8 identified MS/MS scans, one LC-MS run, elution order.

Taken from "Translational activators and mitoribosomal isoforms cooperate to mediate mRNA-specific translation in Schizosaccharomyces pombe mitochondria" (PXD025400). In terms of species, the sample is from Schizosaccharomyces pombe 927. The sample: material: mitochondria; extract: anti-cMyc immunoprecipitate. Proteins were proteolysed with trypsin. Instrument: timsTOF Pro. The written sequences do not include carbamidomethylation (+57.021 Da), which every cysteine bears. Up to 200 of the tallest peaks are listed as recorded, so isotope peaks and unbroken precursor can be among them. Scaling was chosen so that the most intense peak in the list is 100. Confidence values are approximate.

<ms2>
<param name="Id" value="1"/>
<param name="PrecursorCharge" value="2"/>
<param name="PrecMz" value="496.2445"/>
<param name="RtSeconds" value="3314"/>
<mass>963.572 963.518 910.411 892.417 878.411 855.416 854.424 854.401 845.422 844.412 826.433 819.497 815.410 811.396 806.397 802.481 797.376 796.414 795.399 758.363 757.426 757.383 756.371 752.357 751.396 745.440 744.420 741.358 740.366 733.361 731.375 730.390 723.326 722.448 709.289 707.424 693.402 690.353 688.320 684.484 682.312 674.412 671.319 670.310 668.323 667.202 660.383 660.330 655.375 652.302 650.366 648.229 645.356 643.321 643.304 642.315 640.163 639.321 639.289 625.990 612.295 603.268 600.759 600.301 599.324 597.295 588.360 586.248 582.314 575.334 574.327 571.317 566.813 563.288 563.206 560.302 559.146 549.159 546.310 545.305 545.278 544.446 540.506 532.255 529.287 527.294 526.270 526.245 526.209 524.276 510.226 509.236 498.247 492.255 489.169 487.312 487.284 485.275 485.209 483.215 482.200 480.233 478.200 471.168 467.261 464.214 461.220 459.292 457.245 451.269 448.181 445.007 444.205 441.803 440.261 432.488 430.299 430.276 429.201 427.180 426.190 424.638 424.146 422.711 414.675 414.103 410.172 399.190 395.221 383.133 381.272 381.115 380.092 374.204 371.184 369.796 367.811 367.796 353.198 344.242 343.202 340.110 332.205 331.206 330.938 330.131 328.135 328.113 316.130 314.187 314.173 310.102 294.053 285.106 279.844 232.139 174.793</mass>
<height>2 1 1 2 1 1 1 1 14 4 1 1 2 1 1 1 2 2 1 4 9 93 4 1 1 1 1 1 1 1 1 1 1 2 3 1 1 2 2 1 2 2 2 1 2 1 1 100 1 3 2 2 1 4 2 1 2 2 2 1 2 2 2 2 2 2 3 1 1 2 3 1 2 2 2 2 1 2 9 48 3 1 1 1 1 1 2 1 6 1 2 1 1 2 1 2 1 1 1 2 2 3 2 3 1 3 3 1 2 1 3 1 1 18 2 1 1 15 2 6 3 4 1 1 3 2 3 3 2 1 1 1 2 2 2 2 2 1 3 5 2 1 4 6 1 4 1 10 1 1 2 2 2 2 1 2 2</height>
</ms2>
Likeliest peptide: FSPDDVVGR (99%)
Peaks accounted for: y2+ (232.139) | y3+ (331.206) | y4+ (430.276) | y5+ (545.305) | y6+ (660.330) | y7+ (757.383) | y8+ (844.412) | y8++ (422.711) | y3-NH3+ (314.187) | y5-H2O+ (527.294) | y6-H2O+ (642.315) | y6-NH3+ (643.304) | int DVV (314.173) | int PDD (328.113) | int DDV (330.131) | int PDDV (427.180) | int PDDVV (526.245) | y5+ isotope (546.310)

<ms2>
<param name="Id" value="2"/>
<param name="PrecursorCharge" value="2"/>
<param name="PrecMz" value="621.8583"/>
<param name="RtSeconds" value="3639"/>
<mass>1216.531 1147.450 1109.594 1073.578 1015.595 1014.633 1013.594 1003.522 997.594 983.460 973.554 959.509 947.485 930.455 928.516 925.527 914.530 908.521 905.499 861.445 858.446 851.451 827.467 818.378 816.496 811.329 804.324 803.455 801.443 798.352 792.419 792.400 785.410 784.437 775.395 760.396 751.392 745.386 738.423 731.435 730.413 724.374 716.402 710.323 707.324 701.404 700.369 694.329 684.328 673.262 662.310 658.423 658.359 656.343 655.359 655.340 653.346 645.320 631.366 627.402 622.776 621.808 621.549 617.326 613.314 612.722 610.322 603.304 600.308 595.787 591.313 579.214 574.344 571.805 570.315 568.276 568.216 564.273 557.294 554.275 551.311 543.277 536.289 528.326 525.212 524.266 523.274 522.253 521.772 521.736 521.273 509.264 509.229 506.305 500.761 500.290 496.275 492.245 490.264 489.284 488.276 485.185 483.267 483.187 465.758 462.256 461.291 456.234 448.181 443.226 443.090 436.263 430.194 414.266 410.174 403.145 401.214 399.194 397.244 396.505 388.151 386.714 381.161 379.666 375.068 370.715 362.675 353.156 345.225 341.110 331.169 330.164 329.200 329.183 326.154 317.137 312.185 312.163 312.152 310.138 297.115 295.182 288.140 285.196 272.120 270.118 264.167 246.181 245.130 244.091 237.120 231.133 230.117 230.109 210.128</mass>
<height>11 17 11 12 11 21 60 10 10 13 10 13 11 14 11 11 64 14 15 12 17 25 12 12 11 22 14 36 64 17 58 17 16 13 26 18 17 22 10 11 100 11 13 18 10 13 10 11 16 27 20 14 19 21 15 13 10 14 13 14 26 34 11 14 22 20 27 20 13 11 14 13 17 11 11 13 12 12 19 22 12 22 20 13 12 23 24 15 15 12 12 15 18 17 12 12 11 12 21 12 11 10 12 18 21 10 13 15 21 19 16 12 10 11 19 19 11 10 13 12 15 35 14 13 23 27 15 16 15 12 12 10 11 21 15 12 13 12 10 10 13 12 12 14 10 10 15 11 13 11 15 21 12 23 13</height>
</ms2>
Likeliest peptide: TQVLALENNIK (99%)
Peaks accounted for: y4+ (488.276) | y5+ (617.326) | y6+ (730.413) | y7+ (801.443) | y8+ (914.530) | y9+ (1013.594) | b2+ (230.117) | b3+ (329.183) | y5-NH3+ (600.308) | b3-NH3+ (312.152) | b5-NH3+ (496.275) | b8-H2O+ (851.451)

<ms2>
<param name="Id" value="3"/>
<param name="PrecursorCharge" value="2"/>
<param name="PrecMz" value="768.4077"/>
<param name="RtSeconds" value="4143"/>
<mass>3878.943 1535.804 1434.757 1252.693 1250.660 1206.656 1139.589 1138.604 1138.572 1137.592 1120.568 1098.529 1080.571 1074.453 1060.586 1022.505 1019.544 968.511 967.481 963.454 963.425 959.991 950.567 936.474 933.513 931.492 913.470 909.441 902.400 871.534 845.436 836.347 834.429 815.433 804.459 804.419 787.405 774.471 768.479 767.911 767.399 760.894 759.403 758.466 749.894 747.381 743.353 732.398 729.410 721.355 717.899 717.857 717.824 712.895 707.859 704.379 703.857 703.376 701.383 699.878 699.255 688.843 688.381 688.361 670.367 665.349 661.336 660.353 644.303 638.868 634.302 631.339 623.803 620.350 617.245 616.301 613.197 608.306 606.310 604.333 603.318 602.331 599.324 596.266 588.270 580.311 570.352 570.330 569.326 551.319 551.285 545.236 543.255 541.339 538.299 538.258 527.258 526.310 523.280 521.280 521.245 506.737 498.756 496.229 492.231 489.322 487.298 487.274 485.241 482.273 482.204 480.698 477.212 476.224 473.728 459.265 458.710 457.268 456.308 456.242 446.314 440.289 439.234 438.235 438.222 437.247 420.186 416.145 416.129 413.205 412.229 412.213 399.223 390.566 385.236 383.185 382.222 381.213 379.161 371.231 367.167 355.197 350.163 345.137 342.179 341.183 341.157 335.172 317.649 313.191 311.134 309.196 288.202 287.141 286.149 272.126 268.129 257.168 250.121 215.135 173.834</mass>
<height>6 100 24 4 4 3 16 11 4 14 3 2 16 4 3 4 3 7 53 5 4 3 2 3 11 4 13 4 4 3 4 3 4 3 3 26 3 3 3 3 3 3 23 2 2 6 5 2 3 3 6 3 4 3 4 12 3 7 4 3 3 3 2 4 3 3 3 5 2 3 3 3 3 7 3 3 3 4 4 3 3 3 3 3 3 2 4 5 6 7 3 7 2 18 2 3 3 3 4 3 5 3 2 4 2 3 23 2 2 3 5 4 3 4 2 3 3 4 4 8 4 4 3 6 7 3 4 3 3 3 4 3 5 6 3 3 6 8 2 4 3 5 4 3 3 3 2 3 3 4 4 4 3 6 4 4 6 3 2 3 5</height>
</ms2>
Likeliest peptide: TPSLGIYTTDAQLR (99%)
Peaks accounted for: y2+ (288.202) | y4+ (487.298) | y5+ (602.331) | y6+ (703.376) | y7+ (804.419) | y8+ (967.481) | y9+ (1080.571) | y10+ (1137.592) | y11+ (1250.660) | y13+ (1434.757) | b4+ (399.223) | b5+ (456.242) | b6+ (569.326) | b7+ (732.398) | b11+ (1120.568) | y7-NH3+ (787.405) | y12-H2O++ (660.353) | b3-H2O+ (268.129) | b4-H2O+ (381.213) | b5-H2O+ (438.235) | b6-H2O+ (551.319) | b8-H2O+ (815.433) | a4+ (371.231) | precursor-H2O++ (759.403) | precursor+ (1535.804) | int PSLG (355.197) | y10+ isotope (1138.604)

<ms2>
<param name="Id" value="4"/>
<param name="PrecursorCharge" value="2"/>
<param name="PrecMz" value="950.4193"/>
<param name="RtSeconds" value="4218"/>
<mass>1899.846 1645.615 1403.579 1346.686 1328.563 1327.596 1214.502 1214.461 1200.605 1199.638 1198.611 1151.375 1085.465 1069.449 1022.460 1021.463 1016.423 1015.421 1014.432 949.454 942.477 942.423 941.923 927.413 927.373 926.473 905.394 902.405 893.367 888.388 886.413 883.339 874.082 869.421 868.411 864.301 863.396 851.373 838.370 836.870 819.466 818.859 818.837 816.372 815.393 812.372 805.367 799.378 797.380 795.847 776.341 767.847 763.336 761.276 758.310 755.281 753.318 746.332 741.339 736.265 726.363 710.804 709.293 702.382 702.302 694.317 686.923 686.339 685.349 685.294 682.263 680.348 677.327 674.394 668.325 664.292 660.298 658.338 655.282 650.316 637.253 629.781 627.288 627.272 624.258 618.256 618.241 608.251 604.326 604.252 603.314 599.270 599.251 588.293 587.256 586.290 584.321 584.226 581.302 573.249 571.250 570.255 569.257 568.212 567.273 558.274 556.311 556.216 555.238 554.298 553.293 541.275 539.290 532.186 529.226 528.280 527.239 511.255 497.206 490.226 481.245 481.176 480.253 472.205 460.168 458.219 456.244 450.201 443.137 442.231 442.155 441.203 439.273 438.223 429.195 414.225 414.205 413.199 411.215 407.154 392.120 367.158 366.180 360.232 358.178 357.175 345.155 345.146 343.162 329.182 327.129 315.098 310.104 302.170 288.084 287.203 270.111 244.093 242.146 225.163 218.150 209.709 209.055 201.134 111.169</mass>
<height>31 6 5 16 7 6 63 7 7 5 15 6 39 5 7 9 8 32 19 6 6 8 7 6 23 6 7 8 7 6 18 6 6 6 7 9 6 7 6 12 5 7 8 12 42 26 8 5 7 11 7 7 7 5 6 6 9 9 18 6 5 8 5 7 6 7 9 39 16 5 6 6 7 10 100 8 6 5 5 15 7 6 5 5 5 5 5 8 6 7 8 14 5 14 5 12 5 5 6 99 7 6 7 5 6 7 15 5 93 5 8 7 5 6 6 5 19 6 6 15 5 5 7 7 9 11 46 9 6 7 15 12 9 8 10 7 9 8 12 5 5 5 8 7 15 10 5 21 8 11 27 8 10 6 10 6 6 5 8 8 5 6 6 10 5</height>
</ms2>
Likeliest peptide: DLQDTIEASDANM(+15.99)FADK (99%)
Peaks accounted for: y4+ (480.253) | y5+ (627.288) | y6+ (741.339) | y7+ (812.372) | y8+ (927.373) | y9+ (1014.432) | y10+ (1085.465) | y11+ (1214.502) | y12+ (1327.596) | y12++ (664.292) | b3+ (357.175) | b4+ (472.205) | b5+ (573.249) | b6+ (686.339) | b7+ (815.393) | b8+ (886.413) | y6-CH4SO+ (677.327) | y8-CH4SO+ (863.396) | y10-CH4SO+ (1021.463) | y11-NH3++ (599.251) | y12-H2O++ (655.282) | y14-H2O++ (763.336) | b5-H2O+ (555.238) | b5-NH3+ (556.216) | b6-H2O+ (668.325) | b7-H2O+ (797.380) | b8-H2O+ (868.411) | b13-NH3+ (1403.579) | a3+ (329.182) | a6+ (658.338) | precursor-NH3++ (941.923) | int QD (244.093) | int M(+15.99)FAD (481.176) | b8-H2O+ isotope (869.421) | precursor-NH3++ isotope (942.423) | y10-CH4SO+ isotope (1022.460)

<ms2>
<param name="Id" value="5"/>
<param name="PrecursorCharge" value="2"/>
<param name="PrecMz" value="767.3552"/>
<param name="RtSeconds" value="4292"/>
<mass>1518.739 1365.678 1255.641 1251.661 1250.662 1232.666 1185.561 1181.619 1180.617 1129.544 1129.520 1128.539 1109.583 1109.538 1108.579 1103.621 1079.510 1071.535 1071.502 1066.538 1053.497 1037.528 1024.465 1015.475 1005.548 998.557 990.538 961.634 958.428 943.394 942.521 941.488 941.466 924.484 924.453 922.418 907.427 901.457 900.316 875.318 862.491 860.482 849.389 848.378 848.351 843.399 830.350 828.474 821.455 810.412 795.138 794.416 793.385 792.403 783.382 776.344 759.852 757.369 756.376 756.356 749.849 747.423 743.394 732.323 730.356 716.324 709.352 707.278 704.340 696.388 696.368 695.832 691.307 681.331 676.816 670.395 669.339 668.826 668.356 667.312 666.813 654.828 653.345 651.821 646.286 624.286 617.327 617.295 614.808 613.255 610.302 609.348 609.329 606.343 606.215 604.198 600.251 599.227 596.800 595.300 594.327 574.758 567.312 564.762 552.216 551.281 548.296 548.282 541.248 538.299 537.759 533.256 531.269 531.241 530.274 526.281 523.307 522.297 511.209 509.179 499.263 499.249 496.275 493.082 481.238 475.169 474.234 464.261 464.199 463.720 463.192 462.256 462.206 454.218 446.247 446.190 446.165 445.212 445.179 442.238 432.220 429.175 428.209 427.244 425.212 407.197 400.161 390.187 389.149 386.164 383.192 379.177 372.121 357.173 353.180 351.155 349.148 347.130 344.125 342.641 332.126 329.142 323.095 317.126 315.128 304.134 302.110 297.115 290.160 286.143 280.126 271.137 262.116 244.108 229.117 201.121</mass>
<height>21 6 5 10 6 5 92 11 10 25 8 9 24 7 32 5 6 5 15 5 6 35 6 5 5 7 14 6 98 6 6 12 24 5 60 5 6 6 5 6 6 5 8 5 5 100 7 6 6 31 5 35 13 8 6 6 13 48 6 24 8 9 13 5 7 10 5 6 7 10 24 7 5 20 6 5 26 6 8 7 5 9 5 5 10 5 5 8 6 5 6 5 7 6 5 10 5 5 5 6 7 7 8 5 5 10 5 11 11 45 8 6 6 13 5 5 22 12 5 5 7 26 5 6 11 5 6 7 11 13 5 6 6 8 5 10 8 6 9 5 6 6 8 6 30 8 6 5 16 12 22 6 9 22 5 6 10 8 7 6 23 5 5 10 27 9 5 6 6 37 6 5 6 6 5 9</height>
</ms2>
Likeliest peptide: SNFGGIDSSMLYSR (99%)
Peaks accounted for: y3+ (425.212) | y4+ (538.299) | y5+ (669.339) | y6+ (756.376) | y7+ (843.399) | y8+ (958.428) | y9+ (1071.502) | y10+ (1128.539) | y10++ (564.762) | y11+ (1185.561) | y12++ (666.813) | b3+ (349.148) | b5+ (463.192) | b7+ (691.307) | y3-H2O+ (407.197) | y9-H2O+ (1053.497) | b3-NH3+ (332.126) | b4-NH3+ (389.149) | b5-H2O+ (445.179) | b5-NH3+ (446.165) | b9-NH3+ (848.351) | int FGG (262.116) | y12++ isotope (667.312)

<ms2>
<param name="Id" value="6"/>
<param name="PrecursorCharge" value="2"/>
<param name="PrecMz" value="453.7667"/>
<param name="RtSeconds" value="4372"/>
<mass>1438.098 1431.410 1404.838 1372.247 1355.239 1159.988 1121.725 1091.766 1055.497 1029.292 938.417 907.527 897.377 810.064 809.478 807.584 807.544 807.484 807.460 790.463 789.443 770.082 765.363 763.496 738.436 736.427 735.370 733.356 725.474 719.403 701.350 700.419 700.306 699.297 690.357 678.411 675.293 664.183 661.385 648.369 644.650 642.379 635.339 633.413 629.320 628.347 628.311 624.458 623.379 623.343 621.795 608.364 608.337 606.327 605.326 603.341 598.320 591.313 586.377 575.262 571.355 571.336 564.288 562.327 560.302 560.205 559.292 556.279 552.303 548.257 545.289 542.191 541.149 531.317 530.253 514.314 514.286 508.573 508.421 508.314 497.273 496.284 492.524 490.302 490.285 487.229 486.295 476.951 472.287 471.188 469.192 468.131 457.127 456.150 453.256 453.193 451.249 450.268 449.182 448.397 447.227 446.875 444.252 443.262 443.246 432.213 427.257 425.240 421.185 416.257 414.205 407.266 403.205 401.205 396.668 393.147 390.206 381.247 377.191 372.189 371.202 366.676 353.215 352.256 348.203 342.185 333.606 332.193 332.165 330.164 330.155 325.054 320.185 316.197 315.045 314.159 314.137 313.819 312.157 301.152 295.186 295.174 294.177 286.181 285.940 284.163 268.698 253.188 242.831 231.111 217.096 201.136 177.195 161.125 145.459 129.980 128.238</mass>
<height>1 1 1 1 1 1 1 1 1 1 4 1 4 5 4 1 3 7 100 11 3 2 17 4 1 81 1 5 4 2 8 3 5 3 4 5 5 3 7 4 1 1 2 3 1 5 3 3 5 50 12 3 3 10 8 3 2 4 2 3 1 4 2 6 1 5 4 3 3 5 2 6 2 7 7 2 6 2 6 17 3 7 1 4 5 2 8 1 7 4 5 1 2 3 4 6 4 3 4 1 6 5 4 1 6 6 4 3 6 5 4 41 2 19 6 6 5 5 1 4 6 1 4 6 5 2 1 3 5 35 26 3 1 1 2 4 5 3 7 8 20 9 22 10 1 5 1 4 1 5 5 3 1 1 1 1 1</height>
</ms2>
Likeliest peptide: VALDTLFK (99%)
Peaks accounted for: y2+ (294.177) | y3+ (407.266) | y4+ (508.314) | y5+ (623.343) | y6+ (736.427) | y7+ (807.460) | y4-H2O+ (490.302) | y5-H2O+ (605.326) | y6-NH3+ (719.403) | y7-H2O+ (789.443) | int LDT-H2O (312.157) | int LDT (330.164) | int ALDT (401.205)

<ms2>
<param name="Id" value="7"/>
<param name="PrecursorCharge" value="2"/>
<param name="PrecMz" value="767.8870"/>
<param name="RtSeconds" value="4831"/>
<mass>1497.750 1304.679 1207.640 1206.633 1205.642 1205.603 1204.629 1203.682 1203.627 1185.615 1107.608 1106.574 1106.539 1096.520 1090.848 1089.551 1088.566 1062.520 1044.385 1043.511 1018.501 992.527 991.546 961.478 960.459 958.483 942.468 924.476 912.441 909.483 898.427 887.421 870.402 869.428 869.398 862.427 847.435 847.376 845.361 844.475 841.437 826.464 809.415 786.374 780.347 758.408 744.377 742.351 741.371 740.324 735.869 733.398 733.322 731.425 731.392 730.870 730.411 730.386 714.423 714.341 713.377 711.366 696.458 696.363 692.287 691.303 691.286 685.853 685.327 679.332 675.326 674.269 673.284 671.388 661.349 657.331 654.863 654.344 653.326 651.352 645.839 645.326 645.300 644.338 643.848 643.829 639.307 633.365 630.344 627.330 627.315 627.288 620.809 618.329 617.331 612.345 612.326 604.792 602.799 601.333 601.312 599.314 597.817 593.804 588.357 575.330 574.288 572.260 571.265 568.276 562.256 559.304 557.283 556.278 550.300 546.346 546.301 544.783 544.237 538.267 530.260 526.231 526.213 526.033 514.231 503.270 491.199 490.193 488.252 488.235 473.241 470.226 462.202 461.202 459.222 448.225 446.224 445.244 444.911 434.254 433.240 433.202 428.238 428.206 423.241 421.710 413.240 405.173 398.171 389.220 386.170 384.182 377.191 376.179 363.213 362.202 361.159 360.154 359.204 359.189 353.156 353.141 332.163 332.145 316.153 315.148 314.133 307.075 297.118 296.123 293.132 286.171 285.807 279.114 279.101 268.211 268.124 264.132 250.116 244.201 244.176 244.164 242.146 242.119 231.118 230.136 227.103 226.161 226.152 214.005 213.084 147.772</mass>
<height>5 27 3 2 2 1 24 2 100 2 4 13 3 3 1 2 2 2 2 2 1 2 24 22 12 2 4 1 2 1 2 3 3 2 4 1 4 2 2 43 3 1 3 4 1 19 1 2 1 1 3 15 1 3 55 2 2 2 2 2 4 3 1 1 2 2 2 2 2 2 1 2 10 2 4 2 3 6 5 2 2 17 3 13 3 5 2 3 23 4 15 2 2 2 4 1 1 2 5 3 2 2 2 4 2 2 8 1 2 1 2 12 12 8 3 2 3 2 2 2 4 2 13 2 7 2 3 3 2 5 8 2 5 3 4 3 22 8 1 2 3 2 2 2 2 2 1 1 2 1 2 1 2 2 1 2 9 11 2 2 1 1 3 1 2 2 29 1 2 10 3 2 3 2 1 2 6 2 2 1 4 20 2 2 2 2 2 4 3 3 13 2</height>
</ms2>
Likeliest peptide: ETTPDFLTAISDPK (99%)
Peaks accounted for: y2+ (244.164) | y3+ (359.189) | y4+ (446.224) | y5+ (559.304) | y6+ (630.344) | y7+ (731.392) | y8+ (844.475) | y9+ (991.546) | y10+ (1106.574) | y11+ (1203.627) | y12+ (1304.679) | b3+ (332.145) | b6+ (691.286) | b10+ (1089.551) | y4-H2O+ (428.206) | y6-H2O+ (612.326) | y7-H2O+ (713.377) | y8-H2O+ (826.464) | y10-H2O+ (1088.566) | y10-H2O++ (544.783) | y11-H2O+ (1185.615) | y11-NH3++ (593.804) | y12-H2O++ (643.829) | b2-H2O+ (213.084) | b3-H2O+ (314.133) | b5-H2O+ (526.213) | b6-H2O+ (673.284) | b7-H2O+ (786.374) | b8-H2O+ (887.421) | int ISD (316.153) | int PDF (360.154) | int TPDF (461.202) | int PDFL (473.241) | int PDFLT (574.288) | int PDFLTA (645.326) | b6+ isotope (692.287) | y11+ isotope (1204.629) | y11+ 2nd isotope (1205.642)

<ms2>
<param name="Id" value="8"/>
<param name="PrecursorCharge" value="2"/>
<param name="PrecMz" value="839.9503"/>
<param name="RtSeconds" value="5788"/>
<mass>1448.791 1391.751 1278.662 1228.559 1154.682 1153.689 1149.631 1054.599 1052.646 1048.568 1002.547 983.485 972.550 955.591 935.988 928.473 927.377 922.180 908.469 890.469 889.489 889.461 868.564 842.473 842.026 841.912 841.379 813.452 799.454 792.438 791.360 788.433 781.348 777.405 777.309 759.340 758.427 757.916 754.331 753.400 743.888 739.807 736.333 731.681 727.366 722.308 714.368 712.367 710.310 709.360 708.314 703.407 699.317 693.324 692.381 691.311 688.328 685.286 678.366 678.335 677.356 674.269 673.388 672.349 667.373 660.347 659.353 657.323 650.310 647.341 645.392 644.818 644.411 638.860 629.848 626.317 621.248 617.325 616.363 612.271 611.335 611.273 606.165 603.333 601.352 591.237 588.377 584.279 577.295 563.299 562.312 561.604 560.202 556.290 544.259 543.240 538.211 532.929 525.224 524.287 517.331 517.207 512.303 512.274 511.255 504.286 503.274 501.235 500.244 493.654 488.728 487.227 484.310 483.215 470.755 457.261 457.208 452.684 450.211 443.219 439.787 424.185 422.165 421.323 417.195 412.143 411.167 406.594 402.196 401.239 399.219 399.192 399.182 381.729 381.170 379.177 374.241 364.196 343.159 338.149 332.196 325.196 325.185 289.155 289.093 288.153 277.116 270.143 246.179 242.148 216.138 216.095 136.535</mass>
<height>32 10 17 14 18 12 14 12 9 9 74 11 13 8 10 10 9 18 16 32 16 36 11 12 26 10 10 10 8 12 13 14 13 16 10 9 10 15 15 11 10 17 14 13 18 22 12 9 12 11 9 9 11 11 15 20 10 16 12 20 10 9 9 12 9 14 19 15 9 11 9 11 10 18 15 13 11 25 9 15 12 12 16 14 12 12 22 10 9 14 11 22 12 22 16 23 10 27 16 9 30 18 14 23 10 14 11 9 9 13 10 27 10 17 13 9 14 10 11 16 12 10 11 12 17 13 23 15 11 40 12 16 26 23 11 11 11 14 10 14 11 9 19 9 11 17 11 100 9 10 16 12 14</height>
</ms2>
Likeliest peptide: SSLLEFLDEQGITVK (90%)
Peaks accounted for: y2+ (246.179) | y5+ (517.331) | y6+ (645.392) | y8+ (889.461) | y9+ (1002.547) | y10+ (1149.631) | y11+ (1278.662) | y12+ (1391.751) | b3+ (288.153) | b4+ (401.239) | b6+ (677.356) | b3-H2O+ (270.143) | b5-H2O+ (512.274) | y8+ isotope (890.469)